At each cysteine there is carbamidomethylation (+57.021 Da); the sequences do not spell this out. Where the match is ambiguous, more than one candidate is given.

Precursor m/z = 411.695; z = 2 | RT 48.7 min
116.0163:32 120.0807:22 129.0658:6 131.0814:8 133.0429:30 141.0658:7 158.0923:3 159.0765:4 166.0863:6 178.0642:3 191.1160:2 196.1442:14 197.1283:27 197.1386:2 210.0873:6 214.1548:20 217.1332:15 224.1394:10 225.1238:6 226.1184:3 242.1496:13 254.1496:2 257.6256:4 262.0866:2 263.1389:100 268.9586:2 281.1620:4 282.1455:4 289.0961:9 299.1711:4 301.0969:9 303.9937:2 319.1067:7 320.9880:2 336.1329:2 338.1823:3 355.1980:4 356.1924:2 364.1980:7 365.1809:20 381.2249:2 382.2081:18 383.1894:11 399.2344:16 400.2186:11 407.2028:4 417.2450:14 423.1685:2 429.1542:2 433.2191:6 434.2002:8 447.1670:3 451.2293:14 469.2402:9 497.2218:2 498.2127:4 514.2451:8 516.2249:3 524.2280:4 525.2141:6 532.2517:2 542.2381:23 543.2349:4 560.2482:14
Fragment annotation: 166.0863: y1, 263.1389: y2, 423.1685: y3, 242.1496: b2, 299.1711: b3, 400.2186: b4, 560.2482: b5, 224.1394: b2-H2O, 225.1238: b2-NH3, 281.1620: b3-H2O, 282.1455: b3-NH3, 382.2081: b4-H2O, 383.1894: b4-NH3, 542.2381: b5-H2O, 214.1548: a2, 532.2517: a5, 131.0814: int. GT-CO, 141.0658: int. GT-H2O, 159.0765: int. GT, 262.0866: int. TC, 301.0969: int. GTC-H2O, 319.1067: int. GTC, 120.0807: Imm-F, 133.0429: Imm-C(cam)
Assignment: QIGTCPF, 95%
Mods: only the fixed ones
Elemental formula: C36H55N9O11S
Theoretical neutral mass: 821.3742 Da
Intensity explained: 55%
Observed mass: 821.375 Da

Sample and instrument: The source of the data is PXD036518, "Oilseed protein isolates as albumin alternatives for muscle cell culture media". Experimental condition: organism: Brassica napus; material: rapeseed protein isolate; extract: alkaline extraction, acid precipitation, soluble at pH 7.2, ultrafiltration 3 kDa. The proteins underwent trypsin digestion. Instrument: Orbitrap Exploris 480 (fragmentation by HCD).